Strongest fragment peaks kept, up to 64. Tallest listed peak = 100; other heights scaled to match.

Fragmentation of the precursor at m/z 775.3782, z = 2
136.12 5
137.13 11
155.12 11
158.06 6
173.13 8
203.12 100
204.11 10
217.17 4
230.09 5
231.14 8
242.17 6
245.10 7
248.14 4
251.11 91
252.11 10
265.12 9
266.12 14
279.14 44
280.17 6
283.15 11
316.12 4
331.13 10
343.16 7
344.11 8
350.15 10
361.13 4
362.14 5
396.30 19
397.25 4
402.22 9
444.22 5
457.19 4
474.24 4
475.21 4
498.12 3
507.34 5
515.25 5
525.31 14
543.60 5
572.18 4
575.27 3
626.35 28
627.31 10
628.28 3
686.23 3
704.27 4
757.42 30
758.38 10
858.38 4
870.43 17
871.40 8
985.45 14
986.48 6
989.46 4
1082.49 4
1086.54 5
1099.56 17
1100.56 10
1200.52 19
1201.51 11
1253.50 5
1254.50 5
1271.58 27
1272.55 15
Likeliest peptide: FMATNDLMTELQK(+8.01)
How sure: almost certain, 99%
PTMs: a heavy SILAC label on K13
Molecular formula: C60[13C]6H108N14[15N]2O22S2
Bonds covered: 11 of 12
From protein: Cullin-associated NEDD8-dissociated protein 1 (CAND1, Q86VP6)
Residues: 24-36
Residues whose order the peaks leave open: F1-M2
Fragment annotation:
- y1-18, 137.13
- y1, 155.12
- a2, 251.11
- y2-18, 265.12
- y2-17, 266.12
- b2, 279.14
- y2, 283.15
- b3, 350.15
- y3, 396.30
- y3 13C, 397.25
- y4-18, 507.34
- y4, 525.31
- y5, 626.35
- y5 13C, 627.31
- y6, 757.42
- y6 13C, 758.38
- y7, 870.43
- y7 13C, 871.40
- y8, 985.45
- y8 13C, 986.48
- y9-17, 1082.49
- y9, 1099.56
- y9 13C, 1100.56
- y10, 1200.52
- y10 13C, 1201.51
- y11, 1271.58
- y11 13C, 1272.55

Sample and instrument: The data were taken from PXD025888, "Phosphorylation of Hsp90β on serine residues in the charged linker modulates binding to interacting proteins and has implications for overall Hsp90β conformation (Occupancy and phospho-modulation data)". The sample derives from Homo sapiens. MS used: Orbitrap Fusion. Fragment masses are of low resolution, good to about 0.5 m/z.